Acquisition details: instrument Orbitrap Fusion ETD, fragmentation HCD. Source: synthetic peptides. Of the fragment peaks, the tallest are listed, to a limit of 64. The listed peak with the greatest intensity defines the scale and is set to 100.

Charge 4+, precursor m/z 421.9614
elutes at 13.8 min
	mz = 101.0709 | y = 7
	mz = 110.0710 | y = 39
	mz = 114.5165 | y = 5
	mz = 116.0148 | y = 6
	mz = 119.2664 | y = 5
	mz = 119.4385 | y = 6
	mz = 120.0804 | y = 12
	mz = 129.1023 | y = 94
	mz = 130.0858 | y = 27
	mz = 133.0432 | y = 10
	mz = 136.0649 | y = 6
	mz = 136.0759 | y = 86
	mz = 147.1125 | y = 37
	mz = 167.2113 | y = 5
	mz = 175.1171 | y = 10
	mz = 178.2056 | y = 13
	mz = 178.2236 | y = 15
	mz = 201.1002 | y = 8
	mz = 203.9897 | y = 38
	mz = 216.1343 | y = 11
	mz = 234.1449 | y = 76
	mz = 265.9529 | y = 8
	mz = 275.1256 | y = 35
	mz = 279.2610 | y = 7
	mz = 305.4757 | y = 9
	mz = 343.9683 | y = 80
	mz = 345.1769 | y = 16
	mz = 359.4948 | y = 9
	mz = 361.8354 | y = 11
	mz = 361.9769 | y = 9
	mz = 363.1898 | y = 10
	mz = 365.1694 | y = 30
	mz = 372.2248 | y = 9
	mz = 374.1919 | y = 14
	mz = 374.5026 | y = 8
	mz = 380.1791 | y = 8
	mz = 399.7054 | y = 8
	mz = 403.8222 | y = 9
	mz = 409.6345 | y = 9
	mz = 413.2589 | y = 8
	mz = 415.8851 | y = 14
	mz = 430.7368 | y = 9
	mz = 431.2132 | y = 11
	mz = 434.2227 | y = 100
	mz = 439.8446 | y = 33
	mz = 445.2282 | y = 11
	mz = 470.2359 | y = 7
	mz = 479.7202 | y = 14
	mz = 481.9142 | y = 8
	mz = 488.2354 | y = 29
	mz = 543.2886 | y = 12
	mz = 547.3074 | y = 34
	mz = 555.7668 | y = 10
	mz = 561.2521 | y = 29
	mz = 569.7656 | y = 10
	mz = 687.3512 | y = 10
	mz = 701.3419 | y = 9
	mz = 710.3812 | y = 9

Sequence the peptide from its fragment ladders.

Precursor: m/z 421.9614; charge: 4+; neutral mass: 1683.816 Da.

We read the y series from the C-terminus, starting from water plus a proton (19.018):
y1 147.1125: +128.0947 = K
y2 234.1449: +87.0324 = S
y3 363.1898: +129.0449 = E
y4 434.2227: +71.0329 = A
y5 547.3074: +113.0847 = L/I
y6 710.3812: +163.0738 = Y
Between the last y ion and the whole peptide (MH+): 974.44 = unidentified residues

We read the b series from the N-terminus, starting from a proton (1.007):
b2 275.1256: +274.1183 = a mass that would fit H + H
b3 374.1919: +99.0663 = V
b4 445.2282: +71.0363 = A

Across the two ladders, b 445.2282 to the complement of y 710.3812: 530.22 = unidentified residues

What the steps support is <gap 274.1183>VA<gap 530.22>YLAESK; they leave the rest open. Mass does not tell L from I, so L stands for either.

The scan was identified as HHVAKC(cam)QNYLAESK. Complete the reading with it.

Gap 274.1183 -> HH (274.118)
Gap 530.22 -> KC(cam)QN (530.227)
The peptide's calculated mass is 1683.815 Da.

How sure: 99%
Assignments: 147.1125 y1 | 234.1449 y2 | 363.1898 y3 | 434.2227 y4 | 547.3074 y5 | 710.3812 y6 | 275.1256 b2 | 374.1919 b3 | 445.2282 b4 | 431.2132 b7^2 | 488.2354 b8^2 | 569.7656 b9^2 | 380.1791 b9^3 | 129.1023 y1-H2O | 130.0858 y1-NH3 | 216.1343 y2-H2O | 345.1769 y3-H2O | 479.7202 b8-NH3^2 | 561.2521 b9-NH3^2 | 101.0709 immonium Q | 110.0710 immonium H | 133.0432 immonium C(cam) | 136.0759 immonium Y